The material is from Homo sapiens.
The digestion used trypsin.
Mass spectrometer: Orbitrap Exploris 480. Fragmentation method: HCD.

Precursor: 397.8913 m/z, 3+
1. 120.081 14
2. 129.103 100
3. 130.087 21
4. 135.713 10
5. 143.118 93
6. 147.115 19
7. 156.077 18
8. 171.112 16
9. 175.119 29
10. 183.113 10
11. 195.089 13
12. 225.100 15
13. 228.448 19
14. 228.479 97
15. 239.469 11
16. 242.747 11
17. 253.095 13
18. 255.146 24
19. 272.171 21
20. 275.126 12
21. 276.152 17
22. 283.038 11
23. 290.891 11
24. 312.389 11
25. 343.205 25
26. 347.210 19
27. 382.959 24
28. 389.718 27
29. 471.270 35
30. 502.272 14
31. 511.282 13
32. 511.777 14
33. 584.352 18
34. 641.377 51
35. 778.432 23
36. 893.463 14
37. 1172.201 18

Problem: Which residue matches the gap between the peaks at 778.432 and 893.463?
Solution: Observed difference: 115.031. Matching residue: aspartate (D). Residue mass: 115.027.

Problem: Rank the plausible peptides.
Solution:
1. AVKDHGLQAPR, probability 99%

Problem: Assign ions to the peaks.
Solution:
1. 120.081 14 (?)
2. 129.103 100 (?)
3. 130.087 21 (?)
4. 135.713 10 (?)
5. 143.118 93 (a2)
6. 147.115 19 (?)
7. 156.077 18 (?)
8. 171.112 16 (b2)
9. 175.119 29 (y1)
10. 183.113 10 (?)
11. 195.089 13 (internal HG)
12. 225.100 15 (internal DH-CO)
13. 228.448 19 (?)
14. 228.479 97 (?)
15. 239.469 11 (?)
16. 242.747 11 (?)
17. 253.095 13 (internal DH)
18. 255.146 24 (y2-NH3)
19. 272.171 21 (y2)
20. 275.126 12 (?)
21. 276.152 17 (b5++)
22. 283.038 11 (?)
23. 290.891 11 (?)
24. 312.389 11 (?)
25. 343.205 25 (y3)
26. 347.210 19 (?)
27. 382.959 24 (?)
28. 389.718 27 (y7++)
29. 471.270 35 (y4)
30. 502.272 14 (y9-H2O++)
31. 511.282 13 (y9++)
32. 511.777 14 (?)
33. 584.352 18 (y5)
34. 641.377 51 (y6)
35. 778.432 23 (y7)
36. 893.463 14 (y8)
37. 1172.201 18 (?)